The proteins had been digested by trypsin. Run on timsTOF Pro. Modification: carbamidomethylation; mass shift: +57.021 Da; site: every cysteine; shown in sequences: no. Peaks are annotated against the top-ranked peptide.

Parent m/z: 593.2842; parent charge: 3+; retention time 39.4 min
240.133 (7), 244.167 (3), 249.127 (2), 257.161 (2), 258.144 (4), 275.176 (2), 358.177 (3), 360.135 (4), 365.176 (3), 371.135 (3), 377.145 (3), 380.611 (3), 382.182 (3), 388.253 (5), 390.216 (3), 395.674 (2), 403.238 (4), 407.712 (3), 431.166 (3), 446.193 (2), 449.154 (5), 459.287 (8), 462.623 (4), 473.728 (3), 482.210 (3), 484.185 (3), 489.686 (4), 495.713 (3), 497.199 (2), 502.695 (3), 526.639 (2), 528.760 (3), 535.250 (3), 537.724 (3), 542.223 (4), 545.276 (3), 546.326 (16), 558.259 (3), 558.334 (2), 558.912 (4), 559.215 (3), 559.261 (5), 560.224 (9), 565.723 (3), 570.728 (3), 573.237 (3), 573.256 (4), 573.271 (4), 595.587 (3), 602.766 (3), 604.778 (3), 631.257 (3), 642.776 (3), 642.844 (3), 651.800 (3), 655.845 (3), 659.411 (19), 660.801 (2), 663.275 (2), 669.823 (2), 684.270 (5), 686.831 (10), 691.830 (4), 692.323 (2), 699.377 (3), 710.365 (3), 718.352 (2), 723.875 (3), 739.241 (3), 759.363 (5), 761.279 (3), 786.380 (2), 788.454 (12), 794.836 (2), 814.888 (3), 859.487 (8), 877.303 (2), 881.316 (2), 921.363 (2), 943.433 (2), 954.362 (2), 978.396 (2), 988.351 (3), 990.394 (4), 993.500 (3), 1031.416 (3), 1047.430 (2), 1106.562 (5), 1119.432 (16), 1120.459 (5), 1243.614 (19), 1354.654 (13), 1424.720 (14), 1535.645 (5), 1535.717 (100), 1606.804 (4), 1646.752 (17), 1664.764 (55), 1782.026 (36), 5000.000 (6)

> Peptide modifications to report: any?
No.

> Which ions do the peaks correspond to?
y2 +QK = 275.176, y3 +L = 388.253, y4 +A = 459.287, y5 +S = 546.326, y6 +L = 659.411, y7 +E = 788.454, y8 +A = 859.487, y10 +SC = 1106.562, y11 +H = 1243.614, y12++ +E = 686.831, y13 +Y = 1535.717, y14 +E = 1664.764, b4 = 535.250, b8 = 990.394, b9 +E = 1119.432, b9++ = 560.224, y2-H2O = 257.161, y2-NH3 = 258.144, y10-NH3++ = 545.276, y12-H2O = 1354.654, y13-H2O++ = 759.363, y14-H2O = 1646.752, int(EYEH) = 559.215

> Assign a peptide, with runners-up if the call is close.
LEYEHSCAELSALQK (confidence 0.99)

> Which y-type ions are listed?
y2, y3, y4, y5, y6, y7, y8, y10, y11, y12, y13 and y14.

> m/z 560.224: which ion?
The peak at m/z 560.224 comes from b9++, that is, the first 9 residues (LEYEHSCAE), charge 2+.

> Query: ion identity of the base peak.
At m/z 1535.717 the ion is y13, which denotes the last 13 residues (YEHSCAELSALQK), charge 1+.